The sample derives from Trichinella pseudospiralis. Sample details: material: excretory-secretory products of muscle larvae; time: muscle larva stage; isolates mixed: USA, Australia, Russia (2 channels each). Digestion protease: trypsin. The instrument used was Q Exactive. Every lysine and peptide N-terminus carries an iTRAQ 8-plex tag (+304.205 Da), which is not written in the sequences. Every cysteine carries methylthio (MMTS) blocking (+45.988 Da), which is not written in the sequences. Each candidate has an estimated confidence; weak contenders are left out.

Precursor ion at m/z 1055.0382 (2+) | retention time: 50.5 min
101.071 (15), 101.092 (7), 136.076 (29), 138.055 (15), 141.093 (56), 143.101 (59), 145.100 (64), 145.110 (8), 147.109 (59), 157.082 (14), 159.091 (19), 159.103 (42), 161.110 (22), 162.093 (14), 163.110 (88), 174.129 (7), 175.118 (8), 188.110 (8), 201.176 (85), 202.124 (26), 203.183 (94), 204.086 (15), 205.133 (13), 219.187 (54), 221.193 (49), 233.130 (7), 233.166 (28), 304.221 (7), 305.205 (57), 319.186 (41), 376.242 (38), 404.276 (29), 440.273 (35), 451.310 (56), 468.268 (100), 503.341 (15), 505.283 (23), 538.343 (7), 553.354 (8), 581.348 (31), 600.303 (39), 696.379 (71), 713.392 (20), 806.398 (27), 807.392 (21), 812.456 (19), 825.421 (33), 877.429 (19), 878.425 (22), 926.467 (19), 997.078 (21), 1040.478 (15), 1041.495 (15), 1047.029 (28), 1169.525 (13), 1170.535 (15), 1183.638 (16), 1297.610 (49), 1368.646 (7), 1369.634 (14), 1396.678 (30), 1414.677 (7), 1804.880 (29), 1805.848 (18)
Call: YLDETQGAN[Deamidated]VICK
Confidence in the match: fairly confident
Alternatives: none in contention
Mods: deamidation on N9
Molecular formula: C77[13C]14H149N21[15N]2O29S2
Calculated mass: 2108.0743 Da
Error: -5.9 ppm
Matched intensity: 29%
Measured neutral mass: 2108.062 Da
Order not shown by the fragments: Q6-N9
Ion assignments: b(1) = 468.268, b(3) = 696.379, y(1) = 451.310, b(9) = 1297.610, y(2) = 600.303, a(1) = 440.273, b(4) = 825.421, b(2) = 581.348, b(10) = 1396.678, imm(Y) = 136.076, y(3) = 713.392, y(4) = 812.456, b(5) = 926.467, imm(Q) = 101.071, a(2) = 553.354